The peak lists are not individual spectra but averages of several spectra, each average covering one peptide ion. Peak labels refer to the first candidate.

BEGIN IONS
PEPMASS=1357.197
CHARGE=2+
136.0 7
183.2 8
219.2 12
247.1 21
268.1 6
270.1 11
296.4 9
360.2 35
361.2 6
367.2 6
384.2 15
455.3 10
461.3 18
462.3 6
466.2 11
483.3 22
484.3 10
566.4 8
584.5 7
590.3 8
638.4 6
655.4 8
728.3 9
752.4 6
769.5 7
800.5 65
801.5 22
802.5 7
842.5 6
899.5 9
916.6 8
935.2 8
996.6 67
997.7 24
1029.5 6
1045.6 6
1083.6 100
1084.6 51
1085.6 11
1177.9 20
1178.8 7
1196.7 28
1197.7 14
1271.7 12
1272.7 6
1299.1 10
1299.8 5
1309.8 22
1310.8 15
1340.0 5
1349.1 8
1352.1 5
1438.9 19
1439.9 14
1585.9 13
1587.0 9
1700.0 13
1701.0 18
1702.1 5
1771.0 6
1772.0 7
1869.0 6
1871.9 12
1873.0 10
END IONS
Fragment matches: 461.3 (y_4), 590.3 (y_5), 800.5 (y_7), 899.5 (y_8), 996.6 (y_9), 1083.6 (y_10), 1196.7 (y_11), 1309.8 (y_12), 655.4 (y_12(2+)), 1438.9 (y_13), 1585.9 (y_14), 1700.0 (y_15), 1771.0 (y_16), 1871.9 (y_17), 1177.9 (y_22(2+)), 247.1 (b_2), 842.5 (b_8), 219.2 (a_2), 360.2 (y_3 or b_3), 462.3 (y_4+i), 801.5 (y_7+i), 997.7 (y_9+i), 1084.6 (y_10+i), 1197.7 (y_11+i), 1310.8 (y_12+i), 1439.9 (y_13+i), 1587.0 (y_14+i), 1772.0 (y_16+i), 1873.0 (y_17+i)
Interpretation: M[+15.9949]VLPGDNVTANFELISPVPLETGQR [very high]
Mods: oxidation on M1
Chemical formula: C119H193N31O39S
Calculated monoisotopic mass: 2712.3793 Da
Explained intensity: 69%
Cleavages seen: 15 of 24
Residues whose order the peaks leave open: M1-V2, P4-V8, P19-L20, T22-R25

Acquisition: Taxon: Zea mays. Fragmentation used: HCD. Fragment masses are of low resolution, good to about 0.5 m/z.